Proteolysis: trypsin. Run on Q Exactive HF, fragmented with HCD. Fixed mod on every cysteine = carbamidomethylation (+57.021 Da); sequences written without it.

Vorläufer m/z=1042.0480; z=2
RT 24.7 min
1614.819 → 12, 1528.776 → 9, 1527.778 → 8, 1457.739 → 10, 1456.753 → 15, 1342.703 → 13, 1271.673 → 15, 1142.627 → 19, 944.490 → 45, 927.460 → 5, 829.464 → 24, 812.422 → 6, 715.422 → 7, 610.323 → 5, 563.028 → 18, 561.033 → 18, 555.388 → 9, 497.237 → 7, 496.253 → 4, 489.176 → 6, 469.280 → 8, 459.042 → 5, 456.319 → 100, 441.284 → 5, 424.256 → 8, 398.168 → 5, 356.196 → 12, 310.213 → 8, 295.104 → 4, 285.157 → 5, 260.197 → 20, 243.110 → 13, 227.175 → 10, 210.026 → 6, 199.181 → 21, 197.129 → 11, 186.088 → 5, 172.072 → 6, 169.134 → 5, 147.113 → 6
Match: LIGNASANAEVVN[+0.9840]NCVPVLK [0.95]
Mods: deamidation on N13
Calculated monoisotopic mass: 2082.0779 Da
Explained intensity: 83%
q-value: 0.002
Stretches of unproven order: G3-A5, P17-V18
Identified fragments: 147.113 [y1 +K], 260.197 [y2 +L], 456.319 [y4 +PV], 555.388 [y5 +V], 715.422 [y6 +C], 829.464 [y7 +N], 944.490 [y8 +N[+0.9840]], 1142.627 [y10 +VV], 1271.673 [y11 +E], 1342.703 [y12 +A], 1456.753 [y13 +N], 1527.778 [y14 +A], 1614.819 [y15 +S], 227.175 [b2 +LI], 469.280 [b5 +GNA], 812.422 [b9], 927.460 [y8-17], 610.323 [b7-17], 199.181 [a2], 441.284 [a5], 169.134 [internal VP-28], 172.072 [internal GN], 186.088 [internal NA], 197.129 [internal VP], 243.110 [internal GNA], 285.157 [internal IGN], 310.213 [internal PVL], 356.196 [internal IGNA], 489.176 [internal VN[+0.9840]NC], 1528.776 [y14 iso1]